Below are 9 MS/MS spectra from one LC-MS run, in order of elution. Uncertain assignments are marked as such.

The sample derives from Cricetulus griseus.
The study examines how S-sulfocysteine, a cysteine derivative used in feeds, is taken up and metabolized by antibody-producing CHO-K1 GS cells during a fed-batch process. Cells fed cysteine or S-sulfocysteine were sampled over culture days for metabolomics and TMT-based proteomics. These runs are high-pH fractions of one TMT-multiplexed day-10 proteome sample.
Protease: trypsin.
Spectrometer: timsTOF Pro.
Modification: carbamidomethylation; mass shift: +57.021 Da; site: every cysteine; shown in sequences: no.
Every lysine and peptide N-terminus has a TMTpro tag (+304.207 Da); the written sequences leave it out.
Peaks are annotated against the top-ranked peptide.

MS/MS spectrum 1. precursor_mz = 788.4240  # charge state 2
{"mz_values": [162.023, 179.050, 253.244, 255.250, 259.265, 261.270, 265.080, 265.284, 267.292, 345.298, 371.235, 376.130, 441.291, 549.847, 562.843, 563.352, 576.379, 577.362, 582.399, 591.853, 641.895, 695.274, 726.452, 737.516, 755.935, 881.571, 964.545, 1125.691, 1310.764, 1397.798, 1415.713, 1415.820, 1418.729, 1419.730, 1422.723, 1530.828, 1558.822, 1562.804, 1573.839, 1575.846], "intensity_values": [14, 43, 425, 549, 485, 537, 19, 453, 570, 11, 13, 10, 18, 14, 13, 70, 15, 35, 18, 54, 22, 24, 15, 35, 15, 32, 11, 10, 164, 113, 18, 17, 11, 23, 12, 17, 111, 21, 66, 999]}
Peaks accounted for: 179.050 y1, 695.274 y6, 737.516 b1, 881.571 b3, 1125.691 b5, 563.352 b5++, 591.853 b6++, 1310.764 b7, 1397.798 b8, 376.130 y3-H2O, 1575.846 prec
Candidate: KGSPFGQSC [85%] or something else [15%]
PTMs: only the fixed ones
Error: -2.4 ppm

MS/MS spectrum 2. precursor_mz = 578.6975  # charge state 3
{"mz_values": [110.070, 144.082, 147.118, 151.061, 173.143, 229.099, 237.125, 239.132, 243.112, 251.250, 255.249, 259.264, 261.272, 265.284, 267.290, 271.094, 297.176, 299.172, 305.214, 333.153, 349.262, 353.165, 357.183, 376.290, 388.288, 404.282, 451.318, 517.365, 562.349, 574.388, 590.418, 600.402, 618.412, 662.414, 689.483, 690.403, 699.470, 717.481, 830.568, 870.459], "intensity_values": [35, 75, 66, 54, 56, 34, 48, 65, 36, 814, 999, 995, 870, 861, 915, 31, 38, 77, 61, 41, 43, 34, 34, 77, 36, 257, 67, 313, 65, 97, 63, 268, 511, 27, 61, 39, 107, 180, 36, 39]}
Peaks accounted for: 451.318 y1, 662.414 y3, 404.282 b1, 517.365 b2, 618.412 b3, 717.481 b4, 830.568 b5, 562.349 y2-NH3, 600.402 b3-H2O, 699.470 b4-H2O, 376.290 a1, 590.418 a3, 689.483 a4, 305.214 tag ion
Candidate: VLTVINQT(-18.01)QK [90%]
PTMs: dehydration on T8
Error: +0.6 ppm

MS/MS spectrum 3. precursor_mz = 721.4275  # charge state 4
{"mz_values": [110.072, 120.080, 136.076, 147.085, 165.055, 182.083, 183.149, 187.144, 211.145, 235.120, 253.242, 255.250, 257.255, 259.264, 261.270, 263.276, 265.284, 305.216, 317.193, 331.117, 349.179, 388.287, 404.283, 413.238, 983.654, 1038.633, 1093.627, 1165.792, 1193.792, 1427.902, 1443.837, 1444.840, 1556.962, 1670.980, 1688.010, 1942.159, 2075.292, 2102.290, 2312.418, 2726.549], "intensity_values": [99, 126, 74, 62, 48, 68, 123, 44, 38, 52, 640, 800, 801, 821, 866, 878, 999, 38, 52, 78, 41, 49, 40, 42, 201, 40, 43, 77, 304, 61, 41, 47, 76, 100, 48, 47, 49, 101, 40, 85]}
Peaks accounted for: 182.083 y1, 404.283 b1, 983.654 b3, 1193.792 b5, 1427.902 b7, 1670.980 b9, 1165.792 a5, 110.072 H immonium, 120.080 F immonium, 136.076 Y immonium, 305.216 tag ion
Candidate: VFKPLPHENKPLTLSSY [90%]
PTMs: only the fixed ones
Error: -2.7 ppm

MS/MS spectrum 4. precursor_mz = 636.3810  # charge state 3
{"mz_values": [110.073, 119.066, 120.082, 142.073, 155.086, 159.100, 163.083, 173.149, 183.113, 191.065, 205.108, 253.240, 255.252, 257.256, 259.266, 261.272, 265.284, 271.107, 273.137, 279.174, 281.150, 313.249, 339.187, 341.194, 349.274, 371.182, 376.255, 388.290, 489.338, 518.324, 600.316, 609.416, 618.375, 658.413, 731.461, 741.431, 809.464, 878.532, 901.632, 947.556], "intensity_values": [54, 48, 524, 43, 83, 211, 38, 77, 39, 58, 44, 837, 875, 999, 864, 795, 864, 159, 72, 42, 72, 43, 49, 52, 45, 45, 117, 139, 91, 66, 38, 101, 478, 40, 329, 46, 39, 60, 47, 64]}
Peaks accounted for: 376.255 b1, 489.338 b2, 618.375 b3, 731.461 b4, 878.532 b5, 947.556 b6, 120.082 F immonium
Candidate: AIELFS(-18.01)VGQGPAK [75%] or something else [25%]

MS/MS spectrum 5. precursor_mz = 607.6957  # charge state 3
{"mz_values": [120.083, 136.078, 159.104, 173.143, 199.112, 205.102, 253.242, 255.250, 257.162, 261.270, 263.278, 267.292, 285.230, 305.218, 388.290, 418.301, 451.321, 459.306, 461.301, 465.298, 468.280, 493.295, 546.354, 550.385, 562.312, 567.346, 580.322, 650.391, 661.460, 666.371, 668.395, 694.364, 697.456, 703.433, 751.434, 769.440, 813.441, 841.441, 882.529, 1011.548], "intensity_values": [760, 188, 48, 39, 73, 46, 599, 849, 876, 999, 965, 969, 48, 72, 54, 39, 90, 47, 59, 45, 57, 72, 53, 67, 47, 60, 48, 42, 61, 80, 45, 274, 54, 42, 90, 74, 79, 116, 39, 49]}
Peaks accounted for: 451.321 y1, 550.385 y2, 697.456 y3, 493.295 b2, 580.322 b3, 694.364 b4, 841.441 b5, 1011.548 b7, 562.312 b3-H2O, 465.298 a2, 666.371 a4, 813.441 a5, 120.083 F immonium
Candidate: TSSNFIGLFVK [95%]
PTMs: only the fixed ones
Error: -2.2 ppm

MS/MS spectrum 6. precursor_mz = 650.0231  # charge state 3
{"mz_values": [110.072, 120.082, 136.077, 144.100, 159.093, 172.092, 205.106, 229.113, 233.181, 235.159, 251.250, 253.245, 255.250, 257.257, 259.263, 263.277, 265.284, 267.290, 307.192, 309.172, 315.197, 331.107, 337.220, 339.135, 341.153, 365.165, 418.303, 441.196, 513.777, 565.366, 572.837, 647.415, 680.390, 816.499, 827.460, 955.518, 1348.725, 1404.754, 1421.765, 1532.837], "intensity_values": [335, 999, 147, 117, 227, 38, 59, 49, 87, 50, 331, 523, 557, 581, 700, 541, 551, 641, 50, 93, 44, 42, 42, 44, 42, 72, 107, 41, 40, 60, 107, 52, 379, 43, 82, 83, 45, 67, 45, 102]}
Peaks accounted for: 565.366 b2, 680.390 b3, 827.460 b4, 955.518 b5, 1404.754 b9, 110.072 H immonium, 120.082 F immonium
Candidate: IFDFQALQHQVAQV [75%] or something else [25%]

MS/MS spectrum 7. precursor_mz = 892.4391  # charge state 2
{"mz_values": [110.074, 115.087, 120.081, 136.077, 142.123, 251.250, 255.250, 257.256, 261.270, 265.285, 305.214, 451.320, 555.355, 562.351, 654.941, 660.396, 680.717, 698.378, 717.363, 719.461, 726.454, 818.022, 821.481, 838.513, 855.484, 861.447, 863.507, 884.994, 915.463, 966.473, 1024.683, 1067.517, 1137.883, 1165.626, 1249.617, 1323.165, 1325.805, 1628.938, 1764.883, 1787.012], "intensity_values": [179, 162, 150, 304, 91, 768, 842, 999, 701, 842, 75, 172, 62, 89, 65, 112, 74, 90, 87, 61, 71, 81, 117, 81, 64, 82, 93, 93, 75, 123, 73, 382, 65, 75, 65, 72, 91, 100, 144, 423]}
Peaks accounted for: 717.363 y6, 966.473 b5, 1067.517 b6, 120.081 F immonium, 136.077 Y immonium, 305.214 tag ion
Candidate: FGYYMTPCILTN [45%] or something else [55%]

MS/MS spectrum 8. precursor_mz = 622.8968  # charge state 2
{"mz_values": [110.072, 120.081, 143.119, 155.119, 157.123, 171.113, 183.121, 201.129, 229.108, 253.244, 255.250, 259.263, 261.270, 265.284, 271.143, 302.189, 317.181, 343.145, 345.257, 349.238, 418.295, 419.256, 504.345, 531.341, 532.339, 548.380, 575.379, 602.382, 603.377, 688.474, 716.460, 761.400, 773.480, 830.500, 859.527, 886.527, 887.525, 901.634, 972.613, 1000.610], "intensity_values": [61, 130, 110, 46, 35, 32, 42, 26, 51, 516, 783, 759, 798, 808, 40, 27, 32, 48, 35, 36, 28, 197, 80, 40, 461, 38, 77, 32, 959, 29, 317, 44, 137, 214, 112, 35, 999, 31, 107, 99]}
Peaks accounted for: 419.256 b1, 532.339 b2, 603.377 b3, 716.460 b4, 773.480 b5, 830.500 b6, 887.525 b7, 1000.610 b8, 504.345 a2, 575.379 a3, 859.527 a7, 972.613 a8, 143.119 internal LG-CO, 171.113 internal LG
Candidate: NLALGGGLLL [99%]
PTMs: only the fixed ones
Error: -2.7 ppm

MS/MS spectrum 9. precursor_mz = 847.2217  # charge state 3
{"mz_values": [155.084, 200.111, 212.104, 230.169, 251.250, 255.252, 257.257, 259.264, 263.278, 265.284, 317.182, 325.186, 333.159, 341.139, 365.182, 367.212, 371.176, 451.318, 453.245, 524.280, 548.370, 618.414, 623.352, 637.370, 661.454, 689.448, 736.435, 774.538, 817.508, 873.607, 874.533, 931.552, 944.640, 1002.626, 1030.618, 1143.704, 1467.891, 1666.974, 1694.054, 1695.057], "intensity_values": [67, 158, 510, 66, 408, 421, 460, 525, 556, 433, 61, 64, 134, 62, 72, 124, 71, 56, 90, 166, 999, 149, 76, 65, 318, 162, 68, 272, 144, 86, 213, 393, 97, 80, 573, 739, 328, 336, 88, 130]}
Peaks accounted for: 451.318 y1, 548.370 y2, 689.448 y7++, 618.414 b3
Candidate: TVLGVSSLVGVLQKPK at M+2 [40%] or something else [60%]